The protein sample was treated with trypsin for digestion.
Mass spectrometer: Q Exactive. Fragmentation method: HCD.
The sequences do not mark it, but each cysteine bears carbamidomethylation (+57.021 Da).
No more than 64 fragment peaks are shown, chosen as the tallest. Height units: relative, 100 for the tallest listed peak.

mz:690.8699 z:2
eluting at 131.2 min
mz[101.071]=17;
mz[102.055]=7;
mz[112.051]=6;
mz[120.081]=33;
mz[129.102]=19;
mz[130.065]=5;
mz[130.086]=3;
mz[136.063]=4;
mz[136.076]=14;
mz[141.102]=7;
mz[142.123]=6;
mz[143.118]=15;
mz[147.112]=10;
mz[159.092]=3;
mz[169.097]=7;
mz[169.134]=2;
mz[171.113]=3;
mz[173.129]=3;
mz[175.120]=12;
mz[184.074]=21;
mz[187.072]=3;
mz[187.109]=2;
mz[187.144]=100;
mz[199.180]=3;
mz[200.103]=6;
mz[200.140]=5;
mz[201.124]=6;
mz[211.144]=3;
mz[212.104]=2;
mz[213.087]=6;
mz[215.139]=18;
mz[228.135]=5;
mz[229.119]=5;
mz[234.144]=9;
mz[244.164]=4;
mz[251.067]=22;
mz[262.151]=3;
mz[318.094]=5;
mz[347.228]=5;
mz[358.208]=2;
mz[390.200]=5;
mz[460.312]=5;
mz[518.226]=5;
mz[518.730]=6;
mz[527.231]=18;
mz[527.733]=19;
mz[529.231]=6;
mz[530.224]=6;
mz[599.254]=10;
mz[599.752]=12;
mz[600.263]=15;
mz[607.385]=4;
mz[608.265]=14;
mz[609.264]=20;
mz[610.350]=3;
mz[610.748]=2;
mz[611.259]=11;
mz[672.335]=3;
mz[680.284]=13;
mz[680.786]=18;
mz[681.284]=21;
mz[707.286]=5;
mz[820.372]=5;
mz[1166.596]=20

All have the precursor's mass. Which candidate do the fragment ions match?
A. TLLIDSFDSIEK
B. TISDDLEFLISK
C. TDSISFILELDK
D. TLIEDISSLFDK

The answer is B.

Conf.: probable, 90%
Ion assignments:
| m/z | ion |
|---|---|
| 102.055 | Imm-E |
| 120.081 | Imm-F |
| 129.102 | y1-H2O |
| 130.086 | y1-NH3 |
| 147.112 | y1 |
| 187.144 | a2 |
| 215.139 | b2 |
| 234.144 | y2 |
| 318.094 | int. SDD |
| 347.228 | y3 |
| 390.200 | int. LEF |
| 460.312 | y4 |
| 607.385 | y5 |
| 1166.596 | y10 |